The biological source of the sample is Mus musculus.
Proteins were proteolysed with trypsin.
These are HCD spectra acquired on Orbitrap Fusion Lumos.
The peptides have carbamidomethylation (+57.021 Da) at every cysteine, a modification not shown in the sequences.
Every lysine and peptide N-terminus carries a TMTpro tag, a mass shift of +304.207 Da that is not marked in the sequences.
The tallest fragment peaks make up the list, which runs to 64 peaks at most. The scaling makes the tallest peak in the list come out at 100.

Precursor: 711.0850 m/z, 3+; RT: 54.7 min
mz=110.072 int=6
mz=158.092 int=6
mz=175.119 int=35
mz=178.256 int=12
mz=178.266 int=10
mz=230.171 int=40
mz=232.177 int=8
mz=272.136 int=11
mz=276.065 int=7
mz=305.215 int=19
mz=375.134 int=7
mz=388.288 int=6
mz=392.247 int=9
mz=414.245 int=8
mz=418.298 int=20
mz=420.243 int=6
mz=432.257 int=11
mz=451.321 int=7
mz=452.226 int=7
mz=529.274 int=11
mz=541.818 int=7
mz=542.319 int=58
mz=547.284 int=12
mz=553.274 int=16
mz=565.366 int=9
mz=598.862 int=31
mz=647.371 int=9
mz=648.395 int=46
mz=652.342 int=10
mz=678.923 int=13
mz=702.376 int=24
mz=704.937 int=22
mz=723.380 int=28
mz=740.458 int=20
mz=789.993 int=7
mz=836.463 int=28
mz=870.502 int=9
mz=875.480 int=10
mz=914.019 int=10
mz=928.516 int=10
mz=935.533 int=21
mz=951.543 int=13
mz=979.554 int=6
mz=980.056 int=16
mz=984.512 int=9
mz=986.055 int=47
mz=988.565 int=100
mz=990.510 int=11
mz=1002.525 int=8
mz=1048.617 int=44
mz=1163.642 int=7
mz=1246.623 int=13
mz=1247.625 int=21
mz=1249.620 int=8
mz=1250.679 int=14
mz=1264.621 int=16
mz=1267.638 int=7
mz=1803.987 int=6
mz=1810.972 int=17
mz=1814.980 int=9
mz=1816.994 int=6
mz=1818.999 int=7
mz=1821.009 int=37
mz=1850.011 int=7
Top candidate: SGKSDIVIAVTYNR (0.99)
Modified residues: only the fixed ones | Matched intensity: 42% | Bonds covered: 11 of 13 | Species: Mus musculus | Precursor neutral mass: 2130.233 Da
Labelled peaks: y1-NH3 158.092 | y1 175.119 | y2-NH3 272.136 | cleaved tag 305.215 | b1 392.247 | y3 452.226 | b5++ 542.319 | y4 553.274 | b6++ 598.862 | b7++ 648.395 | y5 652.342 | b8++ 704.937 | y6 723.380 | b9++ 740.458 | b10++ 789.993 | y7 836.463 | y13++ 870.502 | y8 935.533 | y9 1048.617 | y10 1163.642 | y11 1250.679